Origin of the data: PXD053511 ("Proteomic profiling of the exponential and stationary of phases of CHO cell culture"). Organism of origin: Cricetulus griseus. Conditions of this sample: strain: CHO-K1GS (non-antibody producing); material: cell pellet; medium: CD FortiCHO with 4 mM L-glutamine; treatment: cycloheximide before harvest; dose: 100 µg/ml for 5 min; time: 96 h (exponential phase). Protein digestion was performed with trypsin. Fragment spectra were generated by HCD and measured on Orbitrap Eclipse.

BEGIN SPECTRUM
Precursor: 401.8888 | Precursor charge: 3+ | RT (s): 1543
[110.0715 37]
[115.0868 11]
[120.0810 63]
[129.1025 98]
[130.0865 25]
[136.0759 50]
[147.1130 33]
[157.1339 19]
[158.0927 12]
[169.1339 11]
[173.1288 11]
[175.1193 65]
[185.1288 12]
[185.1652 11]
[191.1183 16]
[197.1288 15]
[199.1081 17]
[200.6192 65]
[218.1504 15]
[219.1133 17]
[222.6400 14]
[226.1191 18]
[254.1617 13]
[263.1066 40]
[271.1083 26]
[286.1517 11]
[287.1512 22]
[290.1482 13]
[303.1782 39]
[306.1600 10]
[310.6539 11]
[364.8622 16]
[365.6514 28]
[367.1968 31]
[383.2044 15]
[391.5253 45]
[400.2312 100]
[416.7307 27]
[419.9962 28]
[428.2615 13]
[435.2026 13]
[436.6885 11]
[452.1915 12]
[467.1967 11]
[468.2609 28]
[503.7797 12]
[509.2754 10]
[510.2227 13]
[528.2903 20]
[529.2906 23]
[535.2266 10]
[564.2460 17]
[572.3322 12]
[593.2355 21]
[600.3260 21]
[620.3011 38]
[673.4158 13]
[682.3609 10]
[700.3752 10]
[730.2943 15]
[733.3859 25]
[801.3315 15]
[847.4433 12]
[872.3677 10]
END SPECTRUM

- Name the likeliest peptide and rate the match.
  IDKFATGAPGAR [secure]

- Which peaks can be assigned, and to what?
  Imm-F (120.0810) | y1-17 (158.0927) | y1 (175.1193) | y4^2+ (200.6192) | internal GAP (226.1191) | y3-17 (286.1517) | y3 (303.1782) | b7^2+ (367.1968) | y4-17 (383.2044) | y4 (400.2312) | y6 (528.2903) | y8-18 (682.3609) | y8 (700.3752) | b7 (733.3859) | y9 (847.4433)
Further peaks fit a co-eluting peptide: LAFAAHEC(cam)ER, charge 3, m/z 401.86; its peaks: b2 (185.1288) | y4 (593.2355) | y5 (730.2943) | y6 (801.3315) | y7 (872.3677)